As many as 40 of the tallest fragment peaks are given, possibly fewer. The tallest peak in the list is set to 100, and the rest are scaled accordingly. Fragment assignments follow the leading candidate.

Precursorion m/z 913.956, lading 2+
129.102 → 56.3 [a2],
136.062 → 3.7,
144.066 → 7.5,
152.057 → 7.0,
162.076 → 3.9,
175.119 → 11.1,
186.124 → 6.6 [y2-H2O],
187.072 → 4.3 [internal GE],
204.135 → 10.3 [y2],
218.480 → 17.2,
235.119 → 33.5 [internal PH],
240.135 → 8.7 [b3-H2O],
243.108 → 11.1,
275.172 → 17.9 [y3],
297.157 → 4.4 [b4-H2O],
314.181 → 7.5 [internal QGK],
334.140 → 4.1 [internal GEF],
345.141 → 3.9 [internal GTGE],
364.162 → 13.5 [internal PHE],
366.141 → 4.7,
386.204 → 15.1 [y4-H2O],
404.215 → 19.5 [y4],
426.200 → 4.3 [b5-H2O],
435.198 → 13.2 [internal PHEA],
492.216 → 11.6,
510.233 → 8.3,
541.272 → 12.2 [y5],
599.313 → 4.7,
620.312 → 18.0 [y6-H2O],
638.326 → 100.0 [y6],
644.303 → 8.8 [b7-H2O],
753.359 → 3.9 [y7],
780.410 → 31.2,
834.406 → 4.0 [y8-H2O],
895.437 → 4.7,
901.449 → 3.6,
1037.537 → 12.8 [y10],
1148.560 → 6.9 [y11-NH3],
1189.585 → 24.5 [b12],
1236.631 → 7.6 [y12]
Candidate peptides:
  VGTGEFAQGKVDPHEAGK, 90%
Formula: C79H123N23O27
Monoisotopic mass: 1825.8959 Da
Backbone bonds with an ion: 8 of 17
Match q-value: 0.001
Neutral mass: 1825.897 Da

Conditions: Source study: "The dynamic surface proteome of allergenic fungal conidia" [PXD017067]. Conditions of this sample: organism: Alternaria alternata; material: resting conidia. Protease for the digest: trypsin. These spectra were measured on Q Exactive.